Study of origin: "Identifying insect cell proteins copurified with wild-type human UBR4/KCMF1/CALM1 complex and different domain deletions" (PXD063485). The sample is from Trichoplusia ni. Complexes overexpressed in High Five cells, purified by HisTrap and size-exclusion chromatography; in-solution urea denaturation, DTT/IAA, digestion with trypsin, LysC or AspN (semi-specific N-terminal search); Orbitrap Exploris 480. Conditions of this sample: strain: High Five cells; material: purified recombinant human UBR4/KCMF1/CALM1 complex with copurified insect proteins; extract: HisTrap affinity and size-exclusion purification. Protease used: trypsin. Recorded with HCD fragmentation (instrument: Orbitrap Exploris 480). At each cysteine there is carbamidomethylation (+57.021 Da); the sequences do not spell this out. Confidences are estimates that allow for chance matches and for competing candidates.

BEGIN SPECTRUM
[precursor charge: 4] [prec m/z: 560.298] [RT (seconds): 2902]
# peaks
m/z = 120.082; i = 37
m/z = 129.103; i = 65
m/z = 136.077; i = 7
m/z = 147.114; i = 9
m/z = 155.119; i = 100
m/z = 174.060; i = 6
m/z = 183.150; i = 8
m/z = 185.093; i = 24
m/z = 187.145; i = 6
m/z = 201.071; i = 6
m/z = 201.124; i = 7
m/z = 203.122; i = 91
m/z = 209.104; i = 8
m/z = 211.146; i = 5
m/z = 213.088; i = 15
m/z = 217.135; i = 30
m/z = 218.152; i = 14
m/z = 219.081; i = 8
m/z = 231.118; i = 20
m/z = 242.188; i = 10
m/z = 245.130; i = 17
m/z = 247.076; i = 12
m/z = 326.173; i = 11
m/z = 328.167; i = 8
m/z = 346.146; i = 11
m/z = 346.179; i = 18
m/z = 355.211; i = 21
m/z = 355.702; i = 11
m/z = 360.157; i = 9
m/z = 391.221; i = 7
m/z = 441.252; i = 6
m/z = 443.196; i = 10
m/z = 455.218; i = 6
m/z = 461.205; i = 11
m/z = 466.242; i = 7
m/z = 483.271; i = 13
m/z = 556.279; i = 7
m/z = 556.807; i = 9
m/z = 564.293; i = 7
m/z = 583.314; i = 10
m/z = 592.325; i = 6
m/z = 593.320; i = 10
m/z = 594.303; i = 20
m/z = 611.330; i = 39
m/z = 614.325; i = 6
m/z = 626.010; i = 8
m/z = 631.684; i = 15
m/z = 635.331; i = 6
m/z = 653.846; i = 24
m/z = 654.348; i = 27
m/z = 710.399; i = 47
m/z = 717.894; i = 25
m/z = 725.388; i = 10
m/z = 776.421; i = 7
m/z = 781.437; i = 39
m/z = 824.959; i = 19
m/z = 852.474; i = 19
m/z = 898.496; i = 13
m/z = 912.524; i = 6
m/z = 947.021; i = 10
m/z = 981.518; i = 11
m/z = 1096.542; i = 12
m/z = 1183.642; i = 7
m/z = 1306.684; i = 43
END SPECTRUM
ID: VMDPFTIKPLDEAAVQQHAK (99%)
Modified residues: none
Monoisotopic mass: 2237.1514 Da
Share of listed intensity explained: 79%
Cleavages seen: 16 of 19
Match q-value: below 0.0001
From protein: transketolase (LOC113499721, A0A7E5W6G7)
Position in protein: 531-550
Taxon: Trichoplusia ni
Observed mass: 2237.163 Da
Fragment matches:
* 147.114 = y1 +K
* 218.152 = y2 +A
* 355.211 = y3 +H
* 483.271 = y4 +Q
* 611.330 = y5 +Q
* 710.399 = y6 +V
* 355.702 = y6++
* 781.437 = y7 +A
* 391.221 = y7++
* 852.474 = y8 +A
* 981.518 = y9 +E
* 1096.542 = y10 +D
* 1306.684 = y12 +PL
* 653.846 = y12++
* 717.894 = y13++ +K
* 824.959 = y15++ +TI
* 898.496 = y16++ +F
* 947.021 = y17++ +P
* 631.684 = y17+++
* 231.118 = b2 +VM
* 346.146 = b3 +D
* 443.196 = b4 +P
* 129.103 = y1-H2O
* 201.124 = y2-NH3
* 466.242 = y4-NH3
* 594.303 = y5-NH3
* 203.122 = a2
* 183.150 = internal-PL-CO
* 185.093 = internal-DP-CO
* 209.104 = internal-HA
* 211.146 = internal-PL
* 213.088 = internal-DP
* 217.135 = internal-PF-CO
* 219.081 = internal-MD-CO
* 242.188 = internal-IK
* 245.130 = internal-PF
* 247.076 = internal-MD
* 326.173 = internal-PLD
* 328.167 = internal-PFT-H2O
* 346.179 = internal-PFT
* 360.157 = internal-DPF
* 455.218 = internal-PLDE
* 461.205 = internal-DPFT
* 120.082 = Imm-F
* 654.348 = y12++ isotope